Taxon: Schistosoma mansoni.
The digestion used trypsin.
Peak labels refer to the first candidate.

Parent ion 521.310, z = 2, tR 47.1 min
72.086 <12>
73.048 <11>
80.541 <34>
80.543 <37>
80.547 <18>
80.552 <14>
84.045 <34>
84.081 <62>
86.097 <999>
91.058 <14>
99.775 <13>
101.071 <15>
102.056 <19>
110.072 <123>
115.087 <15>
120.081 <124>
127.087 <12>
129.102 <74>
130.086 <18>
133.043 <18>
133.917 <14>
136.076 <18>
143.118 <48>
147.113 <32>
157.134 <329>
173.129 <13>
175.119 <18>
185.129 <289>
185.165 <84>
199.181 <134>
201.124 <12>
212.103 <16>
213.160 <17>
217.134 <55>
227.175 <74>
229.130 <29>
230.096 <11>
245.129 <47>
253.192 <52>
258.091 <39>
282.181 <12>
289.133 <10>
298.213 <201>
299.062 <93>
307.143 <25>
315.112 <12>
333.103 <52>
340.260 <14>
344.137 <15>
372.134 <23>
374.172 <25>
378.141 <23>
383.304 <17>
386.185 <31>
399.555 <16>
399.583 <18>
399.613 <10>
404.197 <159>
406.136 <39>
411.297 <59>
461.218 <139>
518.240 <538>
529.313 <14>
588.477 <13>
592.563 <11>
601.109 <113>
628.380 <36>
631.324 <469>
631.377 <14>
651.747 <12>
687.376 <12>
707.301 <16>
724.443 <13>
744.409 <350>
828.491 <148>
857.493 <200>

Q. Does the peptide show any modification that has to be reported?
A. Yes, report carbamidomethylation on C9.

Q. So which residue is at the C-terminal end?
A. Lysine, i.e. K.

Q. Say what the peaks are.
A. 84.081 is immonium K-NH3, 86.097 is immonium L/I, 129.102 is y1-H2O, 130.086 is y1-NH3, 133.043 is immonium C(cam), 147.113 is y1, 157.134 is a2, 185.129 is b2, 199.181 is internal II-CO, 212.103 is internal GGP, 227.175 is internal II, 230.096 is internal PC[Carbamidomethyl]-CO, 258.091 is internal PC[Carbamidomethyl], 289.133 is y2-H2O, 298.213 is b3, 307.143 is y2, 315.112 is internal GPC[Carbamidomethyl], 340.260 is internal IIL, 372.134 is internal GGPC[Carbamidomethyl], 383.304 is a4, 386.185 is y3-H2O, 404.197 is y3, 411.297 is b4, 461.218 is y4, 518.240 is y5, 631.324 is y6, 744.409 is y7, 857.493 is y8

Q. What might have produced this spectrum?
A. AIILIGGPC[Carbamidomethyl]K (99%)

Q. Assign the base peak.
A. mz=86.097; ion=immonium L/I; description=the immonium ion of leucine or isoleucine

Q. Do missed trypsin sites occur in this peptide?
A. Count: 0.